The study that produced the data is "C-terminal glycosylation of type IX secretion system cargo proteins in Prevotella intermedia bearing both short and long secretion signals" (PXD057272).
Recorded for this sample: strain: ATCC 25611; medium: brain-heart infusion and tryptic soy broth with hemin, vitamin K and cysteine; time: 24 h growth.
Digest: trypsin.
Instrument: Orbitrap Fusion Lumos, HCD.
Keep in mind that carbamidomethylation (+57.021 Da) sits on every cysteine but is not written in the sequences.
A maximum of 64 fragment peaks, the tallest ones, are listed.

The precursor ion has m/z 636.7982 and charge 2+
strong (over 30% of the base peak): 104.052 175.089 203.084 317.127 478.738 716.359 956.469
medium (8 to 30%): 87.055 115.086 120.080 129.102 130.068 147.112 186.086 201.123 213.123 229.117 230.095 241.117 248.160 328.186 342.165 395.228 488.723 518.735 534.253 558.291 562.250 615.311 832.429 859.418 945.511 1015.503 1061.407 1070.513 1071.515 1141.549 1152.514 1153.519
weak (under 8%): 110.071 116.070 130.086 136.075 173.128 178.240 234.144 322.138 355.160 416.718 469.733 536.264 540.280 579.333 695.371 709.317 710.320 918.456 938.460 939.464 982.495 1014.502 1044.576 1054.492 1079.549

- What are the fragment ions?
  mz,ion
147.11,y1 +K
248.16,y2 +T
395.23,y3 +F
558.29,y4 +Y
615.31,y5 +G
716.36,y6 +T
859.42,y7 +E(+14.02)
956.47,y8 +P
478.74,y8^2
1070.51,y9 +N
1141.55,y10 +A
203.08,b2 +MA
317.13,b3 +N
129.10,y1-H2O
130.09,y1-NH3
540.28,y4-H2O
938.46,y8-H2O
469.73,y8-H2O^2
175.09,a2
186.09,int AN
213.12,int PE(+14.02)-CO
241.12,int PE(+14.02)
322.14,int TGY
342.17,int PE(+14.02)T
355.16,int NPE(+14.02)
562.25,int PE(+14.02)TGY
709.32,int PE(+14.02)TGYF
87.06,N immonium
104.05,M immonium
120.08,F immonium
136.08,Y immonium
939.46,y8-H2O iso1
1071.52,y9 iso1

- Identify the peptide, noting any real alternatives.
  MANPE(+14.02)TGYFTK
Probability correct: 90%

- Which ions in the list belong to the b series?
  b2 and b3.